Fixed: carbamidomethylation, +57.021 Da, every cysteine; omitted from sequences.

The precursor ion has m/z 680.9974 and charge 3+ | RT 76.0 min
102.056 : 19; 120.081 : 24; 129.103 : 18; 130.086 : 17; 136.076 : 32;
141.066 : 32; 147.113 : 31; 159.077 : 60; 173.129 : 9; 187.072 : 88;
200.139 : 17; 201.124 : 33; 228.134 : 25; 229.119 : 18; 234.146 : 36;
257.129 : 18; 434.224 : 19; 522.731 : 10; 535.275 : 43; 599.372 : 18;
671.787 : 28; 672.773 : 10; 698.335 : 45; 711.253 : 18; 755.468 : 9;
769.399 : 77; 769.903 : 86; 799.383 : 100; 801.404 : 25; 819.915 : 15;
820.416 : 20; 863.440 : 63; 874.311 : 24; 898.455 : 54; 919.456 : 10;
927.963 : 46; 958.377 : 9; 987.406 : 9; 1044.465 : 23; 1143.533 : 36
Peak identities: 147.113 = y1, 234.146 = y2, 434.224 = y4, 535.275 = y5, 698.335 = y6, 799.383 = y7, 898.455 = y8, 769.399 = y14^2, 819.915 = y15^2, 863.440 = y16^2, 927.963 = y17^2, 187.072 = b2, 1044.465 = b10, 522.731 = b10^2, 1143.533 = b11, 129.103 = y1-18, 130.086 = y1-17, 919.456 = y17-17^2, 159.077 = a2, 173.129 = internal-VT-28, 201.124 = internal-VT, 102.056 = imm(E), 136.076 = imm(Y), 769.903 = y14^2 isotope, 820.416 = y15^2 isotope
Top candidate: GEESTPTRDAVVTYTAESK
P(correct): 0.99
Close rivals: -
Modifications: none; Formula: C85H137N23O35; Precursor mass error: +2.8 ppm; Matched intensity: 78%; Organism: Homo sapiens; Measured neutral mass: 2039.970 Da; Order taken from the database: G1-E2, P6-A10, A16-E17

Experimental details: Sample origin: Homo sapiens. Recorded for this sample: material: colorectal tissue, microdissected cells (FFPE); clinical group: adenoma. For these spectra the fragmentation method was HCD.